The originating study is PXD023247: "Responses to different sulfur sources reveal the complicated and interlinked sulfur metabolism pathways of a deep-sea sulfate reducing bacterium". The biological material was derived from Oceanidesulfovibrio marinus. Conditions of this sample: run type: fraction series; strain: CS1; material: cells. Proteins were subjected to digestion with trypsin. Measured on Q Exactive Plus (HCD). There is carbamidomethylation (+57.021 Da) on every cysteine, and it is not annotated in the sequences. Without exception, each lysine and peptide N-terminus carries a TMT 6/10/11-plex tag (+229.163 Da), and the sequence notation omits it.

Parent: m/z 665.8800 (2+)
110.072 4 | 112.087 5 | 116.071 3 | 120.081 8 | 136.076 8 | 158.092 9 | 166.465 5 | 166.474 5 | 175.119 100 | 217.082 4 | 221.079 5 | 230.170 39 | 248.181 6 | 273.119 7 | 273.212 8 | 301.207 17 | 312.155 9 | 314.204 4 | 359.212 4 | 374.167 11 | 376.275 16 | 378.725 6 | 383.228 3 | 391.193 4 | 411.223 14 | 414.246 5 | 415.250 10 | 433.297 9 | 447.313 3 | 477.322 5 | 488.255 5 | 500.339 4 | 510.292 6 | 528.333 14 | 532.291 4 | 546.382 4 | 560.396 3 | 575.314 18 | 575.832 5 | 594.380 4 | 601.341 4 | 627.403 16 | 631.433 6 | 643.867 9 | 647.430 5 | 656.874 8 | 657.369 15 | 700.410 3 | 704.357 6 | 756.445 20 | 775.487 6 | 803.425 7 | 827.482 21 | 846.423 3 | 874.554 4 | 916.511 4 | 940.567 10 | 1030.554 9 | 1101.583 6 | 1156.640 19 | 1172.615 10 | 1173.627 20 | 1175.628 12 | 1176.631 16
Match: ANLVEAITDR (0.99)
Mods: only the fixed ones | Molecular formula: C54[13C]4H100N15[15N]O19 | Monoisotopic mass: 1329.7455 Da | Precursor error: -0.1 ppm | Matched intensity: 60% | Bonds covered: 8 of 9 | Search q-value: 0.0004 | Neutral mass: 1329.745 Da
Peak labels:
  175.119 y(1)+
  391.193 y(3)+
  575.314 y(5)+
  704.357 y(6)+
  803.425 y(7)+
  916.511 y(8)+
  1030.554 y(9)+
  301.207 b(1)+
  415.250 b(2)+
  528.333 b(3)+
  627.403 b(4)+
  756.445 b(5)+
  827.482 b(6)+
  940.567 b(7)+
  1156.640 b(9)+
  158.092 y(1)-NH3+
  273.119 y(2)-NH3+
  374.167 y(3)-NH3+
  273.212 a(1)+
  500.339 a(3)+
  656.874 precursor-H2O++
  657.369 precursor-NH3++
  217.082 int(TD)
  112.087 imm. R-NH3
  230.170 whole tag